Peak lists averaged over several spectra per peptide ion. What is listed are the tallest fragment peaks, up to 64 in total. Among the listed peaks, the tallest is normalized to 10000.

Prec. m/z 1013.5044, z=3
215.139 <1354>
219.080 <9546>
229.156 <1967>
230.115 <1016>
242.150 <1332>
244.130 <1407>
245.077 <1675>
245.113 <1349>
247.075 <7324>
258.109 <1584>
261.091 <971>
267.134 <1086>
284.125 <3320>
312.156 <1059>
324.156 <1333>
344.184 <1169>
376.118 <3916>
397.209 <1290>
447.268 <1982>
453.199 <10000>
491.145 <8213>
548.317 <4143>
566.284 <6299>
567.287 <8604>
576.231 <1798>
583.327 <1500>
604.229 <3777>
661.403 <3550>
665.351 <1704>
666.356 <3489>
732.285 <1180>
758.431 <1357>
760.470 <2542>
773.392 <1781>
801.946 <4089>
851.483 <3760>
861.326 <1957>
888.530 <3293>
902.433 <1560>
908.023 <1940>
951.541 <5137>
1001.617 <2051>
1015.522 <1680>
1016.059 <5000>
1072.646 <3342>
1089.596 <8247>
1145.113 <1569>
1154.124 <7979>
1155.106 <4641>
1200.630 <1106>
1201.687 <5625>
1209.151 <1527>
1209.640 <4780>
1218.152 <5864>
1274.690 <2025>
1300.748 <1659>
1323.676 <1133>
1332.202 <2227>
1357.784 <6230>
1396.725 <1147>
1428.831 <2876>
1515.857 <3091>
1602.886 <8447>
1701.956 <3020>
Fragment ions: 215.139 [internal-IT], 219.080 [a2], 230.115 [internal-QE-CO], 242.150 [internal-LQ], 245.077 [internal-ED], 247.075 [b2], 258.109 [internal-QE], 261.091 [internal-ME], 376.118 [b3], 447.268 [y4], 491.145 [b4], 548.317 [y5], 576.231 [a5], 604.229 [b5], 661.403 [y6], 732.285 [b6], 758.431 [y15^2], 760.470 [y7], 801.946 [y16^2], 851.483 [y17^2], 861.326 [b7], 888.530 [y8], 908.023 [y18^2], 951.541 [y19^2], 1001.617 [y9], 1016.059 [y20^2], 1072.646 [y10], 1089.596 [y21^2], 1145.113 [y22-H2O^2], 1154.124 [y22^2], 1201.687 [y11], 1209.151 [y23-H2O^2], 1209.640 [y23-NH3^2], 1218.152 [y23^2], 1274.690 [y24^2], 1300.748 [y12], 1323.676 [y25-NH3^2], 1332.202 [y25^2], 1357.784 [y13], 1396.725 [y26^2], 1428.831 [y14], 1515.857 [y15], 1602.886 [y16], 1701.956 [y17]
Putative peptide: DMEDLQEFESLVSSAGVEALQVITGSRK [99%]
Calculated mass: 3037.4914 Da
Intensity explained: 73%
Bond coverage: 23 of 27
Taxon: Escherichia coli
Residues whose order the peaks leave open: D1-M2, G25-K28

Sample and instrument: The sample analysed here came from Escherichia coli. Fragmentation | HCD.